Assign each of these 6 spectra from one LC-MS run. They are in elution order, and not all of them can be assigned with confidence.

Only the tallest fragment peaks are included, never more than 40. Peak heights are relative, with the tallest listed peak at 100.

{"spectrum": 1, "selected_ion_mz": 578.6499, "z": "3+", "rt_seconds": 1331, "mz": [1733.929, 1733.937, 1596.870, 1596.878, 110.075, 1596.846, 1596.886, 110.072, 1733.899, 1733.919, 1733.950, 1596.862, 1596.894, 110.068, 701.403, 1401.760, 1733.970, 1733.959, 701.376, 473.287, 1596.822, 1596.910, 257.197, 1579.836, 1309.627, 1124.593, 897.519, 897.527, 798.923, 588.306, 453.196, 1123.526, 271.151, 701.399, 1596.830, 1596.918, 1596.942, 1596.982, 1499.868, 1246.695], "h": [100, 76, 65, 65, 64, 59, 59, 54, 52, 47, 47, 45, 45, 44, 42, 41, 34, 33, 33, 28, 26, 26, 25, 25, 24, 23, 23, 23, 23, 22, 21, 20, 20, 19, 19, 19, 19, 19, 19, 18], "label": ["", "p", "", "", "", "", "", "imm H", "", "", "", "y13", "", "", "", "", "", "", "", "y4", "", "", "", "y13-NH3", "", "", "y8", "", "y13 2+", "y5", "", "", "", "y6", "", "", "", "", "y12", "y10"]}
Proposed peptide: HPPRYWPVLDNALR
Confidence in the match: 0.99
Calculated monoisotopic mass: 1732.9162 Da; Cleavages seen: 7 of 13; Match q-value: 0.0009; Protein's organism: Homo sapiens

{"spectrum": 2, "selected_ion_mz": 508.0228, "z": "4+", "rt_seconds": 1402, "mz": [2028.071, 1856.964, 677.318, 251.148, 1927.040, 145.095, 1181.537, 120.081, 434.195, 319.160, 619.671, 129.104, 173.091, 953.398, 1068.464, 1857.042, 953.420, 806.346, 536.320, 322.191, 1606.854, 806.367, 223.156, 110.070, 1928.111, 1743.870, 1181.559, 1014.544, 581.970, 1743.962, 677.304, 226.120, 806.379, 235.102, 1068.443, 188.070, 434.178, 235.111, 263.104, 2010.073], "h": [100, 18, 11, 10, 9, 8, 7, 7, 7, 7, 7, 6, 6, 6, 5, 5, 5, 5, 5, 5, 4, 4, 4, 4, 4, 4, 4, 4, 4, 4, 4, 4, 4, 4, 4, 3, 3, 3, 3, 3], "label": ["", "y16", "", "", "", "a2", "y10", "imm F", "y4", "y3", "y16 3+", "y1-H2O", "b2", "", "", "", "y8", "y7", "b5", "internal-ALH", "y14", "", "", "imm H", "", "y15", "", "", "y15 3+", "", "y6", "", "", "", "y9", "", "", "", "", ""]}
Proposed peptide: TALHLKALLDFEDKDGDK
Confidence in the match: 0.99
Calculated monoisotopic mass: 2028.0528 Da; Cleavages seen: 11 of 17; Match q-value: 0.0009; Protein's organism: Homo sapiens

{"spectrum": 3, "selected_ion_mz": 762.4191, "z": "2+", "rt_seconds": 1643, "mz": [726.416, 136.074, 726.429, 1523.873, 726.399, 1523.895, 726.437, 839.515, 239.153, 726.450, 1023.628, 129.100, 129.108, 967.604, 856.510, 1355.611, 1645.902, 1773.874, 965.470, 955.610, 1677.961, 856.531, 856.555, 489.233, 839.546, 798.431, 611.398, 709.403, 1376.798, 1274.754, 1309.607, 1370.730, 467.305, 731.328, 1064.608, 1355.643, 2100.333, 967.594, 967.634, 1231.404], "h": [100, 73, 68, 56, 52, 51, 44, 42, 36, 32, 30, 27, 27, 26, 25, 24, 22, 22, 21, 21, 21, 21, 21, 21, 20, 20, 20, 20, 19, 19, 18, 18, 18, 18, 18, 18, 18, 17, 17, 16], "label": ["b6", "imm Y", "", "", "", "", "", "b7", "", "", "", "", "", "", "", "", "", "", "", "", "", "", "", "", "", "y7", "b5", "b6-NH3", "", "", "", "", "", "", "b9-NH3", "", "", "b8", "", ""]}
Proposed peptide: RLLEVDLKNGYGF
Confidence in the match: 0.90
Calculated monoisotopic mass: 1522.8144 Da; Cleavages seen: 4 of 12; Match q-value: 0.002; Protein's organism: Homo sapiens

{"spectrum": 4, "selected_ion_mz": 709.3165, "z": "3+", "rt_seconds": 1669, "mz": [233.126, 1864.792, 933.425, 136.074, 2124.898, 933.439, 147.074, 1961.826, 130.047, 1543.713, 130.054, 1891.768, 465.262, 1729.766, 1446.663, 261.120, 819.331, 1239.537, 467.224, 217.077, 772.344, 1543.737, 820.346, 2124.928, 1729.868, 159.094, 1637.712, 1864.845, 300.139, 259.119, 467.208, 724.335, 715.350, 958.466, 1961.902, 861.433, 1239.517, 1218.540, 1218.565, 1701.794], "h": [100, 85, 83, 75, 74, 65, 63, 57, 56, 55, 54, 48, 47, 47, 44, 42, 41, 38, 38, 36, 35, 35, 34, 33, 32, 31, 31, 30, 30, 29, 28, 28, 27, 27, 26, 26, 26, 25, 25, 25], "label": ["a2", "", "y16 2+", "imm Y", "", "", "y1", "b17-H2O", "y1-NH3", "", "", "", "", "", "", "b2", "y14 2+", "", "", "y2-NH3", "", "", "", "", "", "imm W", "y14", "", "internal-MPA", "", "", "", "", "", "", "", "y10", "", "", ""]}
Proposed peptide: YPPMPAMVPHHGFEDWSQ
Confidence in the match: 0.60

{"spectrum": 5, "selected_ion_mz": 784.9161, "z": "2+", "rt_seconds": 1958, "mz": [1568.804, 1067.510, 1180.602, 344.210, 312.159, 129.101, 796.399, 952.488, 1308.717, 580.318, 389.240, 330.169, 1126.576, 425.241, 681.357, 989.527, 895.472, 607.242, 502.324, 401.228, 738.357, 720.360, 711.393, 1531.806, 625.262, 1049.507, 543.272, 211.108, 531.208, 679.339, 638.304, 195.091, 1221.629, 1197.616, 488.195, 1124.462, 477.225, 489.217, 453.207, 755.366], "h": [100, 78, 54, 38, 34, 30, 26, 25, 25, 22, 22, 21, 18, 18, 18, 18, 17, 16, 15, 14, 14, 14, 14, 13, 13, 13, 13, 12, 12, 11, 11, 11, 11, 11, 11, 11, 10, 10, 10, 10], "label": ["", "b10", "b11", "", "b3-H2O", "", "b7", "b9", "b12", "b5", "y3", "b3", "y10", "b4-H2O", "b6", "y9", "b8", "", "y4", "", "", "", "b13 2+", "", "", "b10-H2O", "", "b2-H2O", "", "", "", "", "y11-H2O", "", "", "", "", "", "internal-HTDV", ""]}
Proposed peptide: [Acetyl]-SVTLHTDVGDIKIE
Confidence in the match: 0.99
Calculated monoisotopic mass: 1567.8094 Da; Cleavages seen: 11 of 13; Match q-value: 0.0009; Protein's organism: Homo sapiens

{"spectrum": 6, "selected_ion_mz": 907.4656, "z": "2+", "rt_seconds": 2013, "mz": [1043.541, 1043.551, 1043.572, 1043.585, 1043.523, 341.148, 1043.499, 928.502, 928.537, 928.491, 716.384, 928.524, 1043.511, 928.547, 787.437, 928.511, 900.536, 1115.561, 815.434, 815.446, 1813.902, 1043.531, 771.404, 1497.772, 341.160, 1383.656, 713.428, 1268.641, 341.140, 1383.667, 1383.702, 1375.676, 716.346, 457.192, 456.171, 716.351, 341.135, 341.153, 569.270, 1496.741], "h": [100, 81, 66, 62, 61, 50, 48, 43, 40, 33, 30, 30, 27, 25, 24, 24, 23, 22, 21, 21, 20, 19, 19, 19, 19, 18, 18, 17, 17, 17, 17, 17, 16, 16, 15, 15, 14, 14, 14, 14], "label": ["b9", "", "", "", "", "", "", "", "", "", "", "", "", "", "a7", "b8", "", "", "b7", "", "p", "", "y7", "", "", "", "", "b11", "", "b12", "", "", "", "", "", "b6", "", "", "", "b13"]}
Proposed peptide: SIRETEVIDPQDLLEG
Confidence in the match: 0.90
Calculated monoisotopic mass: 1812.9105 Da; Cleavages seen: 7 of 15; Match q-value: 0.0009; Protein's organism: Homo sapiens

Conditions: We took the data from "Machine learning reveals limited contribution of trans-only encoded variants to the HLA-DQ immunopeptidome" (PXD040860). Sample source (organism): Homo sapiens. Recorded for this sample: run type: fraction series; strain: IHW09063; material: HLA-homozygous B lymphoblastoid cells; medium: RPMI with 15% fetal bovine serum and sodium pyruvate; extract: HLA-DQ-bound peptides (SPVL3 antibody affinity eluate); fraction: RP-HPLC fraction 23. No enzymatic digestion preceded the measurement of these peptides. The experiment used TripleTOF 5600 as its mass spectrometer.